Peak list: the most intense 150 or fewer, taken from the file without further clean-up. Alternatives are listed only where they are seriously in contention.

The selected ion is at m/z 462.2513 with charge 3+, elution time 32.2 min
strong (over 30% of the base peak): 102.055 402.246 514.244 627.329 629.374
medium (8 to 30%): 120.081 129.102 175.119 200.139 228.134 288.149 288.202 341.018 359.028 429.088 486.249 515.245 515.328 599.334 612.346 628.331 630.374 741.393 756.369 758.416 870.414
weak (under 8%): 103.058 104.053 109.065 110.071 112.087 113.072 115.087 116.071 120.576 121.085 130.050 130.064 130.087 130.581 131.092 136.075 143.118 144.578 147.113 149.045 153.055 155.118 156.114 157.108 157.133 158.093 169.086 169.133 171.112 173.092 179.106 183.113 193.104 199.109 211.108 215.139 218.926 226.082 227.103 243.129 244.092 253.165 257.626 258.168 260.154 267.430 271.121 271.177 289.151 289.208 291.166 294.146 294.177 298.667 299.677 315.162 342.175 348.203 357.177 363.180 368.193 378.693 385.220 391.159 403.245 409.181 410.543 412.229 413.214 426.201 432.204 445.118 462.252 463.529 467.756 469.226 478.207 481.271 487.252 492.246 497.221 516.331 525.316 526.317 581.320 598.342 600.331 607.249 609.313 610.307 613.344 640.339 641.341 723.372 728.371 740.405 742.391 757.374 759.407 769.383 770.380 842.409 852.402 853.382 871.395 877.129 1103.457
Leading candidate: RMPELENINIR
Certainty: confident
Mass error: +2.0 ppm; Backbone bonds with an ion: 9 of 10; Species: Anaerostipes caccae; Order not shown by the fragments: R1-M2
Peak labels:
102.055	Imm-E
103.058	Imm-E 13C
104.053	Imm-M
112.087	Imm-R-17
144.578	b2^2
157.108	y1-18
158.093	y1-17
175.119	y1
193.104	b3^2
199.109	internal-PE-28
200.139	internal-NI-28
226.082	internal-EN-18
227.103	internal-PE
228.134	internal-NI
244.092	internal-EN
257.626	b4^2
258.168	y4^2
260.154	a2
271.121	b2-17
271.177	y2-17
288.149	b2
288.202	y2
289.151	b2 13C
289.208	y2 13C
342.175	internal-NIN
357.177	internal-LEN
378.693	b6^2
385.220	y3-17
402.246	y3
462.252	prec^3
469.226	internal-PELE
486.249	a4
487.252	a4 13C
497.221	b4-17
514.244	b4
515.245	b4 13C
515.328	y4
516.331	y4 13C
599.334	a5
609.313	b5-18
610.307	b5-17
612.346	y5-17
613.344	y5-17 13C
627.329	b5
628.331	b5 13C
629.374	y5
630.374	y5 13C
728.371	a6
740.405	y6-18
741.393	y6-17
742.391	y6-17 13C
756.369	b6
757.374	b6 13C
758.416	y6
852.402	b7-18
853.382	b7-17
870.414	b7

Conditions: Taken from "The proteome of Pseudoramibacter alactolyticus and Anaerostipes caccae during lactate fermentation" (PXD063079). Species listed for the study: Anaerostipes caccae and Pseudoramibacter alactolyticus. Sample conditions: material: cells; time: mid-exponential phase. For digestion, trypsin was used. The spectra come from Q Exactive, and fragmentation was by HCD.